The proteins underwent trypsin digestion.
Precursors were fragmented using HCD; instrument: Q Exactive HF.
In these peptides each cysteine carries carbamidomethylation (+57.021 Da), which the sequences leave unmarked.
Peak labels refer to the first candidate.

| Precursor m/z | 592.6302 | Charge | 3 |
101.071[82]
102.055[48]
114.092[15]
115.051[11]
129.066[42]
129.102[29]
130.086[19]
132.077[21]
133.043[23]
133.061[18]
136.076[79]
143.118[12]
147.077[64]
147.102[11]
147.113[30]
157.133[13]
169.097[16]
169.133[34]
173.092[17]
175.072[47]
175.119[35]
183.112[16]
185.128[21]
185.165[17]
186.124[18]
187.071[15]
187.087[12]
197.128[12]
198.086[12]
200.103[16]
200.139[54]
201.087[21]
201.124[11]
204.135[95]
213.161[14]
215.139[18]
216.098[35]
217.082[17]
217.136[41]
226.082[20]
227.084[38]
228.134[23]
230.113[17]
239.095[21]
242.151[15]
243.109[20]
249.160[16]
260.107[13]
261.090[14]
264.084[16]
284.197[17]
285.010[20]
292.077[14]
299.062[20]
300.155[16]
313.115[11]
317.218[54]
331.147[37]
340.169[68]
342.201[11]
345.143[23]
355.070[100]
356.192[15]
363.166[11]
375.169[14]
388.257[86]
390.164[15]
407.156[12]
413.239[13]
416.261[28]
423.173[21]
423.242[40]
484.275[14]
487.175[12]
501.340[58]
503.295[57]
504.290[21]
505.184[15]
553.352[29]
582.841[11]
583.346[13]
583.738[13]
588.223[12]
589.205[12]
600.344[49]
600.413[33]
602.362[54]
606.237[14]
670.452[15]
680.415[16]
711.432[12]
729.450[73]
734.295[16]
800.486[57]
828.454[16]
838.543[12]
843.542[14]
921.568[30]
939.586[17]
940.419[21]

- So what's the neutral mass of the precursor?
  It comes to 1774.869 Da, via (m/z − 1.00728) × 3.

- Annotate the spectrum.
  101.071,immonium Q
102.055,immonium E
129.102,y1-H2O
130.086,y1-NH3
147.077,a2
147.113,y1
175.072,b2
186.124,y2-H2O
204.135,y2
242.151,ALG internal
284.197,VIA internal
300.155,AEV internal
317.218,y3
342.201,EVI internal
345.143,DTQ internal
388.257,y4
390.164,b4
413.239,AEVI internal
487.175,b5-H2O
501.340,y5
505.184,b5
588.223,b6-H2O
589.205,b6-NH3
600.413,y6
606.237,b6
711.432,y7-H2O
729.450,y7
734.295,b7
800.486,y8

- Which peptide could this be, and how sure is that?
  1. SSNTDTQNQAEVIALGK	0.99

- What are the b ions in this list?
  b2, b4, b5, b6 and b7.

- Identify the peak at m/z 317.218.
  The ion at m/z 317.218 is y3, corresponding to the last 3 residues (LGK), charge 1+.